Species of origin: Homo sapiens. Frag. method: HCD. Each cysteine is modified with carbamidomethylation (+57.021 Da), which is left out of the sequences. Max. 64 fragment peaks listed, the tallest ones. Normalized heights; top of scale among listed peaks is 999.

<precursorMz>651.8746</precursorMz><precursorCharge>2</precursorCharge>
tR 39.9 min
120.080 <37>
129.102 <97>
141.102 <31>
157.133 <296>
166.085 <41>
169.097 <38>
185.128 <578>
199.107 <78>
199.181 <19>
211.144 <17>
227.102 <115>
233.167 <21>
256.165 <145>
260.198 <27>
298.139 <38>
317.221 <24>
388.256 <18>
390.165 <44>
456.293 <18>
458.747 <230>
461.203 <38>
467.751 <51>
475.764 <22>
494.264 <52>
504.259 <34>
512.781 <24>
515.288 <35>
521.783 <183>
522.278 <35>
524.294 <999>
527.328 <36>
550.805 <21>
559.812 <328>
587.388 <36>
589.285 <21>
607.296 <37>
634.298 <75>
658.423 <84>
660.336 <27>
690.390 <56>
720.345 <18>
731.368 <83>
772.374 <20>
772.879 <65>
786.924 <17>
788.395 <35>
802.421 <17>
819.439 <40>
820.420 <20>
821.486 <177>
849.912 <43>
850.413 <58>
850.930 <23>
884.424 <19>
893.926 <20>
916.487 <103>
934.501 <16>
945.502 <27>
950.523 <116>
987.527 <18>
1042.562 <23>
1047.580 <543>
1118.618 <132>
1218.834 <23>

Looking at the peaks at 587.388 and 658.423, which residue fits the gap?
Taking the difference yields 71.035, in agreement with alanine (A), residue mass 71.037.

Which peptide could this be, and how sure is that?
ALAPEYAKAAGKL
Reliability: 0.99

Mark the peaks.
141.102 = int(AP-CO) | 157.133 = a2 | 169.097 = int(AP) | 185.128 = b2 | 199.107 = int(PE-CO) | 227.102 = int(PE) | 256.165 = b3 | 260.198 = y2 | 298.139 = int(APE) | 317.221 = y3 | 388.256 = y4 | 390.165 = int(PEY) | 461.203 = int(APEY) | 475.764 = y9++ | 515.288 = y10-H2O++ | 522.278 = b11++ | 524.294 = y10++ | 550.805 = y11-H2O++ | 559.812 = y11++ | 587.388 = y6 | 658.423 = y7 | 660.336 = int(PEYAKA) | 821.486 = y8 | 950.523 = y9 | 1047.580 = y10 | 1118.618 = y11

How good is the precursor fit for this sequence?
Expected m/z 651.8744; deviation +0.2 ppm.

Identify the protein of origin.
Protein disulfide-isomerase (P4HB, P07237), residues 58 to 70.